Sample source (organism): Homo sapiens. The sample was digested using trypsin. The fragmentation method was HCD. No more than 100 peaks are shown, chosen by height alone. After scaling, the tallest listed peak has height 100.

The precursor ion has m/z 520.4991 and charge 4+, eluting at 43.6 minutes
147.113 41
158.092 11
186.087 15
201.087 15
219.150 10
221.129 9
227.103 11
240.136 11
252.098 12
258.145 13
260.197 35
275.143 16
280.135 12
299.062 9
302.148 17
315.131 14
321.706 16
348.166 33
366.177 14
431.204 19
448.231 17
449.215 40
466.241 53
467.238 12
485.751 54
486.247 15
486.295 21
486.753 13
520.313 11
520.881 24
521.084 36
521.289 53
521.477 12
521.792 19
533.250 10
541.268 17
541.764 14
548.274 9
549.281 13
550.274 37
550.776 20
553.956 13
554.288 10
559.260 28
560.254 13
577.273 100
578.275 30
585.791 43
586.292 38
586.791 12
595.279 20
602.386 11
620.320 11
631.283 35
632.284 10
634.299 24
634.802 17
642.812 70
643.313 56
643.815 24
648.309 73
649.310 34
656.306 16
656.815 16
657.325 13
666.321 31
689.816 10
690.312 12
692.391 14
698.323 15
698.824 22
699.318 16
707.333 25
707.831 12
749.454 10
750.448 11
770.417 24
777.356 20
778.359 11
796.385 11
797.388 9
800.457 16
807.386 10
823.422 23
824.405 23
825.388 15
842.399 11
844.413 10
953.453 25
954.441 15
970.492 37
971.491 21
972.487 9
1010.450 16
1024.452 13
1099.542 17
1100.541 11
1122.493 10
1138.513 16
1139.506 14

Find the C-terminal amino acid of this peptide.
Lysine, symbol K.

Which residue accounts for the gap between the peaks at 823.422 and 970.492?
Observed 147.070, residue mass 147.068, matched to phenylalanine (F).

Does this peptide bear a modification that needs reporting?
No, none to report.

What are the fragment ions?
| m/z | ion |
|---|---|
| 147.113 | y1 |
| 158.092 | internal NA-CO |
| 186.087 | internal NA |
| 201.087 | internal AE |
| 258.145 | y2-NH3 |
| 275.143 | y6^3+ |
| 315.131 | internal AEN |
| 348.166 | b3-H2O |
| 366.177 | b3 |
| 449.215 | b4-H2O |
| 466.241 | internal VHTQ |
| 485.751 | y7^2+ |
| 541.268 | y8-H2O^2+ |
| 541.764 | y8-H2O^2+ isotope |
| 550.274 | y8^2+ |
| 550.776 | y8^2+ isotope |
| 577.273 | b5-H2O |
| 578.275 | b5-H2O isotope |
| 585.791 | y9^2+ |
| 586.292 | y9^2+ isotope |
| 586.791 | y9^2+ 2nd isotope |
| 595.279 | b5 |
| 634.299 | y10-NH3^2+ |
| 634.802 | y10-NH3^2+ isotope |
| 642.812 | y10^2+ |
| 643.313 | y10^2+ isotope |
| 643.815 | y10^2+ 2nd isotope |
| 648.309 | b6-H2O |
| 649.310 | b6-H2O isotope |
| 666.321 | b6 |
| 692.391 | y5 |
| 698.323 | y11-H2O^2+ |
| 698.824 | y11-NH3^2+ |
| 707.333 | y11^2+ |
| 707.831 | y11^2+ isotope |
| 777.356 | b7-H2O |
| 778.359 | b7-H2O isotope |
| 823.422 | y6 |
| 970.492 | y7 |
| 971.491 | y7 isotope |
| 972.487 | y7 2nd isotope |
| 1099.542 | y8 |
| 1100.541 | y8 isotope |

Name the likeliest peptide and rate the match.
* EVHTQAENAEFMRNFQK (very high)

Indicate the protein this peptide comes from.
Heme oxygenase 1 (HMOX1, P09601), residues 23 to 39.

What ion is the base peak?
You are looking at b5-H2O at m/z 577.273, which corresponds to the first 5 residues (EVHTQ), charge 1+ after loss of water.

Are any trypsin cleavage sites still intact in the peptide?
No cut occurred after R13, so the count is 1.